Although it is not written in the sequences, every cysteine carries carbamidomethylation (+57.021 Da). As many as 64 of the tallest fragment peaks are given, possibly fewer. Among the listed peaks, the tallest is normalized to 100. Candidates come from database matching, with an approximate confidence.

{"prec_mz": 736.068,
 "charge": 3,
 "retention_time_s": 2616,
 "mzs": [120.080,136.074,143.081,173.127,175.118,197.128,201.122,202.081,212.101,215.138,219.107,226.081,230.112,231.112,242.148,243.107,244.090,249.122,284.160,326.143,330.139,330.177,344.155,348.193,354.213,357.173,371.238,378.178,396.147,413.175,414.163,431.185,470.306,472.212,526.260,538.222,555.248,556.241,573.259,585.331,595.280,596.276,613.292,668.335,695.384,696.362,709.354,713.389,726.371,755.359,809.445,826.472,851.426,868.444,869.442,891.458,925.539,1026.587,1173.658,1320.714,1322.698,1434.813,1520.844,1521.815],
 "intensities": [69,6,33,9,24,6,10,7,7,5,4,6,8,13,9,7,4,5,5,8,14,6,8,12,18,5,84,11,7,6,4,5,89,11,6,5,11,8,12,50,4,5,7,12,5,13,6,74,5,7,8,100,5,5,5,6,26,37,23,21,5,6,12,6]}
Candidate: [Carbamyl]-VSNQTLSLFFTVLQDVPVR
Probability: 0.85
Runners-up: something else, 0.15
Chemical formula: C100H160N26O30
Explained intensity: 87%
Cleavages seen: 16 of 18
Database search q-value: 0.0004
From protein: Alpha-2-macroglobulin (A2M, P01023)
Neutral mass: 2205.182 Da
Annotation: 175.118: y1; 371.238: y3; 470.306: y4; 585.331: y5; 713.389: y6; 826.472: y7; 925.539: y8; 1026.587: y9; 1173.658: y10; 1320.714: y11; 1520.844: y13; 143.081: b1; 230.112: b2; 344.155: b3; 472.212: b4; 573.259: b5; 354.213: y3-NH3; 695.384: y6-H2O; 696.362: y6-NH3; 348.193: y6-H2O++; 809.445: y7-NH3; 212.101: b2-H2O; 326.143: b3-H2O; 555.248: b5-H2O; 668.335: b6-H2O; 755.359: b7-H2O; 868.444: b8-H2O; 173.127: internal LS-CO; 197.128: internal VP; 201.122: internal LS; 202.081: internal SN; 215.138: internal TL; 231.112: internal FT-H2O; 242.148: internal LQ; 243.107: internal NQ; 244.090: internal QD; 249.122: internal FT; 330.139: internal SNQ; 357.173: internal LQD; 431.185: internal SNQT; 120.080: immonium F

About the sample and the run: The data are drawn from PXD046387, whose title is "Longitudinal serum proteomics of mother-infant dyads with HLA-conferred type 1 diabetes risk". Source species: Homo sapiens. The sample: material: serum; clinical group: HLA-conferred type 1 diabetes risk; time: time of delivery. Digestion was done with trypsin. Setup: Q Exactive HF, HCD.